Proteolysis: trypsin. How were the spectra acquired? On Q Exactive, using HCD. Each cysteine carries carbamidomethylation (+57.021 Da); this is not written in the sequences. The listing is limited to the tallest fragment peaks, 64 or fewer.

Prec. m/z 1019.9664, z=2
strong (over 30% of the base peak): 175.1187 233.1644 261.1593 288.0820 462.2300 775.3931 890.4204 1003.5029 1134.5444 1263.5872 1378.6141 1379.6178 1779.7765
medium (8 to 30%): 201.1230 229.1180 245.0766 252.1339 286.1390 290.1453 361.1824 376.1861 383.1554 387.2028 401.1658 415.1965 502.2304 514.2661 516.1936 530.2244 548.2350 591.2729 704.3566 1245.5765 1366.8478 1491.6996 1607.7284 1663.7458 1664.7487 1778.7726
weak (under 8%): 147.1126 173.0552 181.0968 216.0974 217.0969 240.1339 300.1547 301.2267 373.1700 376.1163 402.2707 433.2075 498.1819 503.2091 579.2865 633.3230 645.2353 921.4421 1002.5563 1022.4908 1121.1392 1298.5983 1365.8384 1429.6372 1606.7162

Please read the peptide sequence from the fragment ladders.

Precursor record: m/z 1019.9664 | charge 2+ | neutral mass 2037.918 Da.

The y-ion series, read from the C-terminus, with a start of 19.018 (water plus a proton):
y1 175.1187: +156.1009 = R
y2 290.1453: +115.0266 = D
y3 361.1824: +71.0371 = A
y4 462.2300: +101.0476 = T
y5 591.2729: +129.0429 = E
y6 704.3566: +113.0837 = L/I
y7 775.3931: +71.0365 = A
y8 890.4204: +115.0273 = D
y9 1003.5029: +113.0825 = L/I
y10 1134.5444: +131.0415 = M
y11 1263.5872: +129.0428 = E
y12 1378.6141: +115.0269 = D
y13 1491.6996: +113.0855 = L/I
y14 1606.7162: +115.0166 = D
y15 1663.7458: +57.0296 = G
y16 1778.7726: +115.0268 = D
MH+ - last y ion: 260.15 = possibly F + L/I (order not shown)

From the N-terminus, the b series, with one proton (1.007) as its origin:
b2 261.1593: +260.1520 = possibly F + L/I (order not shown)
b3 376.1861: +115.0268 = D
b4 433.2075: +57.0214 = G
b5 548.2350: +115.0275 = D

Reading, N- to C-terminus: {260.1520}DGDLDEMLDALETADR (unresolved stretches are given as masses). Leu and Ile weigh the same, so both are written L.

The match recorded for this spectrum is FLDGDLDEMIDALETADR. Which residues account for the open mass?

Gap 260.1520 -> FL (260.152)
The peptide's calculated mass is 2037.920 Da.

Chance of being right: 99%
Fragment matches: {"a2": 233.1644, "y8": 890.4204, "y12 13C": 1379.6178, "y7": 775.3931, "y12": 1378.6141, "y9": 1003.5029, "y1": 175.1187, "y10": 1134.5444, "y11": 1263.5872, "y4": 462.2300, "b2": 261.1593, "internal-DGD": 288.0820, "y16 13C": 1779.7765, "y13": 1491.6996, "y5": 591.2729, "internal-LDGD": 401.1658, "b5": 548.2350, "y15 13C": 1664.7487, "b3": 376.1861, "y6": 704.3566, "y16": 1778.7726, "internal-LD": 229.1180, "b4-18": 415.1965, "y15": 1663.7458, "y3": 361.1824, "y14 13C": 1607.7284, "y11-18": 1245.5765, "b5-18": 530.2244, "internal-DE": 245.0766, "internal-LDG": 286.1390, "y2": 290.1453, "internal-LD-28": 201.1230, "internal-DEM": 376.1163, "b4": 433.2075, "y14": 1606.7162, "internal-DG": 173.0552, "internal-IDA": 300.1547}
Likely also present: NTLNASALSSILEQTAM(ox)FETGDAVGAFER (3+), giving b2 216.0974, y5 579.2865, y9 921.4421, y10 1022.4908, y12 1298.5983